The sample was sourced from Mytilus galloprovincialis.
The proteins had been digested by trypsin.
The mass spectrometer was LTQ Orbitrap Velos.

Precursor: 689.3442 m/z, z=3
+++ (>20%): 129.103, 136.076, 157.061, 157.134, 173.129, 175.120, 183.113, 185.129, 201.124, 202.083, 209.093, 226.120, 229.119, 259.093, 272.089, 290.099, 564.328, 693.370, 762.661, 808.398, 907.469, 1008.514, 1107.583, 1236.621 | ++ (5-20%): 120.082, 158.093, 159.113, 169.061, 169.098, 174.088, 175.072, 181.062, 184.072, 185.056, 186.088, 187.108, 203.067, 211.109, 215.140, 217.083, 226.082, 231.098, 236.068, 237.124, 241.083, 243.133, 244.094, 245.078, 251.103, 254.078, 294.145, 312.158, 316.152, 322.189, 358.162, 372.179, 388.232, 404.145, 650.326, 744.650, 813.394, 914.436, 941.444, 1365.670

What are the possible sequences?
LANSSDLEEVTVDENKFR, confident, 99%

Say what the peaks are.
y8 = 1008.51, a2 = 157.13, y6 = 808.40, y1 = 175.12, b2 = 185.13, y5 = 693.37, y9 = 1107.58, y7 = 907.47, internal-SSD-H2O = 272.09, y10 = 1236.62, internal-SSD = 290.10, y4 = 564.33, y11 = 1365.67, y16++ = 941.44, y2 = 322.19, y1-NH3 = 158.09, internal-SDL = 316.15, internal-NSSD = 404.15, internal-DLE = 358.16, immonium F = 120.08, internal-LEE = 372.18

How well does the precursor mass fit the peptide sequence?
By calculation the m/z is 689.3394, which means an error of +7.0 ppm.

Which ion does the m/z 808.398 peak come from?
The signal at m/z 808.398 corresponds to y6, namely the last 6 residues (DENKFR), charge 1+.

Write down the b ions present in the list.
b2.